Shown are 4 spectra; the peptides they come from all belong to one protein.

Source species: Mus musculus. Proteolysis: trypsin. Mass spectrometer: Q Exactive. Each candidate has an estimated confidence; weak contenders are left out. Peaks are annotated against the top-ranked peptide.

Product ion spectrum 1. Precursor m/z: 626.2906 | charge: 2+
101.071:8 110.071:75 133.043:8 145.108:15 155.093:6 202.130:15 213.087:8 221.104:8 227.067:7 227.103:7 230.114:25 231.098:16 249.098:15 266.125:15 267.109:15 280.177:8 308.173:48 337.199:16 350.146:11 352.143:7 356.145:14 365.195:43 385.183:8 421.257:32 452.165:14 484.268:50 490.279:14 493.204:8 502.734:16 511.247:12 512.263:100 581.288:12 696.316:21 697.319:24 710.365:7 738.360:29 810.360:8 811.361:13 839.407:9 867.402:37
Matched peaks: 385.183: y3 +HQT; 202.130: b1 +(+144.10)-G; 365.195: b2 +Y; 512.263: b3 +F; 738.360: b5 +PE; 867.402: b6 +E; 502.734: b7 2+ +H; 230.114: y2-H2O; 231.098: y2-NH3; 337.199: a2; 484.268: a3; 710.365: a5; 839.407: a6; 227.103: PE internal; 249.098: EH-H2O internal; 266.125: HQ internal; 267.109: EH internal; 356.145: PEE internal; 493.204: PEEH internal; 101.071: immonium Q; 110.071: immonium H; 145.108: intact tag
ID: (+144.10)-GYFPEEHQT
Confidence: 99%

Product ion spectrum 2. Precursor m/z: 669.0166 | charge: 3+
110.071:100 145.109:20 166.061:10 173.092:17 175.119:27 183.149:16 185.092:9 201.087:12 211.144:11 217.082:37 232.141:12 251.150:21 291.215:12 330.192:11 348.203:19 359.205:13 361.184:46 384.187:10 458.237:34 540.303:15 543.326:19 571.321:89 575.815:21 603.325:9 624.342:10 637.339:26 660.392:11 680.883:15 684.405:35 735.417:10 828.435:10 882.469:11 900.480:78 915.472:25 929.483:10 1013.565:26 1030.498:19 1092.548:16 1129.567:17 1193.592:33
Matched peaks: 232.141: b1 +(+144.10)-S; 361.184: b2 +E; 458.237: b3 +P; 571.321: b4 +I; 684.405: b5 +L; 900.480: b7 +TD; 1013.565: b8 +I; 575.815: b9 2+ +H; 624.342: b10 2+ +P; 680.883: b11 2+ +L; 217.082: y2-H2O; 882.469: b7-H2O; 543.326: a4; 173.092: TA internal; 183.149: PI-CO internal; 201.087: AE internal; 211.144: PI internal; 251.150: IH internal; 348.203: IHP internal; 540.303: PILTD internal; 110.071: immonium H; 145.109: intact tag
ID: (+144.10)-SEPILTDIHPLHTTAES
Confidence: 99%

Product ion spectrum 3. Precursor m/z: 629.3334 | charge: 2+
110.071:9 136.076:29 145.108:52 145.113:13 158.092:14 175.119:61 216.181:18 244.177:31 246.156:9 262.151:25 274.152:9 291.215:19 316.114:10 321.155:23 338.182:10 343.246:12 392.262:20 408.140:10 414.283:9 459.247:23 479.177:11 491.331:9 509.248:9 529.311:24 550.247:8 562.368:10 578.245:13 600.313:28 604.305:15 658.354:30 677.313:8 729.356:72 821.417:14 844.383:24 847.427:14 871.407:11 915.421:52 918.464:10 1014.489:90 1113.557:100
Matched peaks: 175.119: y1 +R; 338.182: y2 +Y; 600.313: y4 +YV; 729.356: y5 +E; 844.383: y6 +D; 915.421: y7 +A; 1014.489: y8 +V; 244.177: b1 +(+144.10)-V; 343.246: b2 +V; 414.283: b3 +A; 529.311: b4 +D; 658.354: b5 +E; 821.417: b6 +Y; 158.092: y1-NH3; 321.155: y2-NH3; 216.181: a1; 316.114: ADE internal; 408.140: DEY internal; 479.177: ADEY internal; 136.076: immonium Y; 145.108: intact tag
ID: (+144.10)-VVADEYVYR
Confidence: 99%

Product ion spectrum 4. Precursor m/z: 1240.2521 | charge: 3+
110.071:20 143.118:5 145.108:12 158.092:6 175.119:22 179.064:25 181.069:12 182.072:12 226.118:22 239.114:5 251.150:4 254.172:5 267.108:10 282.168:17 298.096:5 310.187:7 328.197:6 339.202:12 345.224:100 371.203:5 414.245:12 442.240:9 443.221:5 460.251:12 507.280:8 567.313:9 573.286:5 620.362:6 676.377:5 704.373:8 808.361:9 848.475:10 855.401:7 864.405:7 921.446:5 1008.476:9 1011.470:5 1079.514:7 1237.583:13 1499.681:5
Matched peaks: 175.119: y1 +R; 345.224: y3 +GL; 460.251: y4 +N(+0.98); 808.361: y7 +STC(+57.02); 921.446: y8 +I; 1008.476: y9 +S; 1079.514: y10 +A; 1237.583: y12 +SA; 1499.681: y14 +FD; 282.168: b1 +(+144.10)-H; 507.280: b3 +PQ; 620.362: b4 +I; 848.475: b6 +LD; 573.286: b8 2+ +HC(+57.02); 864.405: b13 2+; 158.092: y1-NH3; 328.197: y3-NH3; 442.240: y4-H2O; 443.221: y4-NH3; 855.401: b13-H2O 2+; 254.172: a1; 226.118: PQ internal; 239.114: HE-CO internal; 251.150: IH internal; 267.108: HE internal; 298.096: HC(+57.02) internal; 339.202: PQI internal; 567.313: PQILD internal; 704.373: PQILDH internal; 110.071: immonium H; 145.108: intact tag
ID: (+144.10)-HPQILDHC(+57.02)FYQGSIIHEFDSAASISTC(+57.02)N(+0.98)GLR
Confidence: 99%

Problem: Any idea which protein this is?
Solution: Disintegrin and metalloproteinase domain-containing protein 7 (Adam7, O35227).

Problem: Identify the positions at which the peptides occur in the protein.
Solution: HPQILDHCFYQGSIIHEFDSAASISTCNGLR (100-130), VVADEYVYR (205-213), GYFPEEHQT (714-722), SEPILTDIHPLHTTAES (724-740).

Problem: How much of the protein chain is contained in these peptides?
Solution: The protein has 789 residues and they cover 66 of them (8%).